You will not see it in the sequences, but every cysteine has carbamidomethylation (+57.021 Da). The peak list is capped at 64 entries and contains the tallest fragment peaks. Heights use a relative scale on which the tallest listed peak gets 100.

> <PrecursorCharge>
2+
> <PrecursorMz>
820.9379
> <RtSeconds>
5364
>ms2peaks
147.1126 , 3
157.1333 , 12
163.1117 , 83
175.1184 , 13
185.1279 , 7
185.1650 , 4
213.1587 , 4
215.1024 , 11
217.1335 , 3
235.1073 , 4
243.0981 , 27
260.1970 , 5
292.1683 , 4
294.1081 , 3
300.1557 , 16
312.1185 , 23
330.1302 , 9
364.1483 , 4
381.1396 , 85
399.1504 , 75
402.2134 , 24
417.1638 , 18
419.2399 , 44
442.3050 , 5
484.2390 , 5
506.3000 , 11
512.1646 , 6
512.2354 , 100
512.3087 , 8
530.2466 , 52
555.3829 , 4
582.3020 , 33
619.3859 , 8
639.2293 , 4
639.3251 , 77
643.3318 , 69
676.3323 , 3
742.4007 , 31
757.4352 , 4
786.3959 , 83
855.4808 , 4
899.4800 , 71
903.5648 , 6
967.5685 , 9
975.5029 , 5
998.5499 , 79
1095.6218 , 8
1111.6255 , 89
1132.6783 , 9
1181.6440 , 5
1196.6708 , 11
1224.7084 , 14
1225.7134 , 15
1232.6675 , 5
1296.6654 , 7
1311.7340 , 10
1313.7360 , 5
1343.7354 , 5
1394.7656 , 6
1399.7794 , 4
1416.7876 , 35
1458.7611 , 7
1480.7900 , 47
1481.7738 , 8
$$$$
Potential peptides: {"(+27.99)-DVSSIIVLFGYPFR": 0.90}
Mass error: +0.2 ppm
Share of listed intensity explained: 68%
Bond coverage: 11 of 13
Source protein: Synaptophysin-like protein 2 (Sypl2, O89104)
Protein's organism: Mus musculus
Observed mass: 1639.861 Da
Residues whose order the peaks leave open: D1-V2, P12-F13
Assigned peaks: 175.1184 -> y1, 185.1650 -> internal-IV-CO, 213.1587 -> internal-IV, 215.1024 -> a2, 243.0981 -> b2, 312.1185 -> b3-H2O, 330.1302 -> b3, 399.1504 -> b4-H2O, 402.2134 -> y3-NH3, 417.1638 -> b4, 419.2399 -> y3, 512.2354 -> b5-H2O, 530.2466 -> b5, 582.3020 -> y4, 639.3251 -> y5, 643.3318 -> b6, 742.4007 -> b7, 786.3959 -> y6, 855.4808 -> b8, 899.4800 -> y7, 998.5499 -> y8, 1111.6255 -> y9, 1224.7084 -> y10, 1225.7134 -> y10 isotope, 1311.7340 -> y11

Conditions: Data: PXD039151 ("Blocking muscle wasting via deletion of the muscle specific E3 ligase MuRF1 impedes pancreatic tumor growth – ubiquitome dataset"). The specimen is from Mus musculus. Sample details: material: tibialis anterior muscle (pooled); extract: diGly (K-ε-GG) ubiquitin remnant peptide enrichment. Peptides were generated by digestion with trypsin. Instrument and fragmentation method: Orbitrap Fusion Lumos, HCD.